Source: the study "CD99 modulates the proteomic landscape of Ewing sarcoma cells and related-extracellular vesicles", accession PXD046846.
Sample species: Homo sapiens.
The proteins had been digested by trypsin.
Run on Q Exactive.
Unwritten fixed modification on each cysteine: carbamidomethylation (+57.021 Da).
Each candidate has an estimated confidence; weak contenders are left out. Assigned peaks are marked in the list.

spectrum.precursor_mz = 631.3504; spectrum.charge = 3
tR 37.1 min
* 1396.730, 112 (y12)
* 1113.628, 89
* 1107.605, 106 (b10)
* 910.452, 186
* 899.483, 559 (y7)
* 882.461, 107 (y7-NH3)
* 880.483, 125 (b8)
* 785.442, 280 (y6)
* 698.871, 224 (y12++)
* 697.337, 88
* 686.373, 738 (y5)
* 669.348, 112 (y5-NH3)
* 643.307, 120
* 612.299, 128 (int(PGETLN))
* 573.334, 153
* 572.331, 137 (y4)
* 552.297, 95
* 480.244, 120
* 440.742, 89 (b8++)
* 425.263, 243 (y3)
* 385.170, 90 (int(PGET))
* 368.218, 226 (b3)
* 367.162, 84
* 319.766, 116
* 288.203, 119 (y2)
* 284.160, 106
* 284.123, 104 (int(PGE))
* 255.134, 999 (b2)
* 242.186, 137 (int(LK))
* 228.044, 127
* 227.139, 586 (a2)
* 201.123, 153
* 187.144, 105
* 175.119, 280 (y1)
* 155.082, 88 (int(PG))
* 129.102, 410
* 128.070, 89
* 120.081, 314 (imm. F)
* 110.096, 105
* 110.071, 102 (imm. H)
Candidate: (+26.02)-VELKPGETLNVNFHLR (very likely)
Modifications: an acetaldehyde adduct on the N-terminus | Share of listed intensity explained: 74% | Cleavages seen: 11 of 15 | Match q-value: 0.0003 | Order taken from the database: V1-E2, P5-T8